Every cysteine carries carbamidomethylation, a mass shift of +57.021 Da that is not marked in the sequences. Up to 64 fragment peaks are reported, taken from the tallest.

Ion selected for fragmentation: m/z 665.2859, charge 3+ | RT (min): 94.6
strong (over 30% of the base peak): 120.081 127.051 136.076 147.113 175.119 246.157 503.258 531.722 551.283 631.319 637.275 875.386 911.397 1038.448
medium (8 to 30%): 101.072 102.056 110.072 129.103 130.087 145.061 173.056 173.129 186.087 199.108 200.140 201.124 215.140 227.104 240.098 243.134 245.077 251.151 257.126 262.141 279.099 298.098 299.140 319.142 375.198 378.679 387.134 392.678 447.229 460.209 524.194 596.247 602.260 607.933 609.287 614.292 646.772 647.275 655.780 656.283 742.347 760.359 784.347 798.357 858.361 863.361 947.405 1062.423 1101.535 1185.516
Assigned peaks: 175.119 is y(1) | 246.157 is y(2) | 375.198 is y(3) | 503.258 is y(4) | 631.319 is y(5) | 760.359 is y(6) | 875.386 is y(7) | 1038.448 is y(8) | 1185.516 is y(9) | 798.357 is y(12)^2 | 911.397 is y(14)^2 | 607.933 is y(14)^3 | 173.056 is b(2) | 614.292 is y(5)-17 | 742.347 is y(6)-18 | 858.361 is y(7)-17 | 145.061 is a(2) | 199.108 is int(PE-28) | 227.104 is int(PE) | 245.077 is int(N(deam)E) | 251.151 is int(HL) | 257.126 is int(QQ) | 279.099 is int(YN(deam)) | 298.098 is int(CH) | 387.134 is int(PEC) | 524.194 is int(PECH) | 637.275 is int(PECHL) | 784.347 is int(PECHLF) | 101.072 is imm Q | 102.056 is imm E | 110.072 is imm H | 120.081 is imm F | 136.076 is imm Y
Putative peptide: GDPECHLFYN(deam)EQQEAR (99%)
Elemental formula: C84H120N24O31S; Matched intensity: 60%; Protein match: Insulin-like growth factor-binding protein 2 (IGFBP2, P18065); Taxon: Homo sapiens; Observed mass: 1992.836 Da

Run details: The analysed material came from Homo sapiens. Conditions of this sample: material: colorectal tissue, microdissected cells (FFPE); clinical group: adenoma. The peptides come from proteins digested with trypsin. Which fragmentation method? HCD.